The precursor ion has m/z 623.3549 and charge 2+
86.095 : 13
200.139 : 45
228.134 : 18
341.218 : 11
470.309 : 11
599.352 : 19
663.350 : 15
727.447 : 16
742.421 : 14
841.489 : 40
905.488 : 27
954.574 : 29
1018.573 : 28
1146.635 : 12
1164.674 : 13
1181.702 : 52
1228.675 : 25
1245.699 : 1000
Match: NLLNKEIM[+15.9949]RV (confidence 90%)
Modifications: oxidation on M8; Bonds covered: 3 of 9; From protein: Kinetochore-associated protein 1 (KNTC1, P50748); Observed mass: 1244.695 Da
Fragment matches:
imm L/I	86.095
a2	200.139
b2	228.134
b3	341.218
y4-CH4SO	470.309
y5-CH4SO	599.352
y5	663.350
y6-CH4SO	727.447
y7-CH4SO	841.489
y7	905.488
y8-CH4SO	954.574
y8	1018.573
prec	1245.699

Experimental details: The sample comes from Homo sapiens. Sample conditions: run type: fraction series; strain: SK-N-MC expressing HLA-A*02:01; material: cells; health: Ewing sarcoma; treatment: untreated; extract: HLA class I peptides (bb7.2 immunoprecipitation); fraction: 4. The experiment did not involve protease digestion of the sample. MS instrument: Orbitrap Fusion.